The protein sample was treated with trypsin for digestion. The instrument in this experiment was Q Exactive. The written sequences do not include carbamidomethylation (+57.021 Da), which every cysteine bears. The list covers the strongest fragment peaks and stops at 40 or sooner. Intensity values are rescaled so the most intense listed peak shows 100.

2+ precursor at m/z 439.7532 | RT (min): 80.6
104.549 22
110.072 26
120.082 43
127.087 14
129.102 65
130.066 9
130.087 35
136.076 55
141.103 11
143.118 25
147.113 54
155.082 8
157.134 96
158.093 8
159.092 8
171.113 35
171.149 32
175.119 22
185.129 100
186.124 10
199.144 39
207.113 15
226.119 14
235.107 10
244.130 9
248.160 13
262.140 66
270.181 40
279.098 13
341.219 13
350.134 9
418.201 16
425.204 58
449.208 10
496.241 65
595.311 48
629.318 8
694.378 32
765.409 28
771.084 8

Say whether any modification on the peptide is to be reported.
No.

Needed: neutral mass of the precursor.
Multiplying (m/z − 1.00728) by 2 gives a neutral mass of 877.492 Da.

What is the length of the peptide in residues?
It contains 8 residues.

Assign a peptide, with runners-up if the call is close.
1) IAVVAYDK | 0.99

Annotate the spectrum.
129.10 y1-H2O | 130.09 y1-NH3 | 136.08 imm(Y) | 143.12 int. AV-CO | 147.11 y1 | 157.13 a2 | 171.11 int. AV | 171.15 int. VV-CO | 185.13 b2 | 199.14 int. VV | 207.11 int. AY-CO | 235.11 int. AY | 244.13 y2-H2O | 262.14 y2 | 270.18 int. AVV | 279.10 int. YD | 341.22 int. AVVA | 350.13 int. AYD | 425.20 y3 | 496.24 y4 | 595.31 y5 | 694.38 y6 | 765.41 y7

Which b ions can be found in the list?
b2.

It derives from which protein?
Transcription termination/antitermination protein NusA (nusA, A0ABR4RBE2), residues 238 to 245.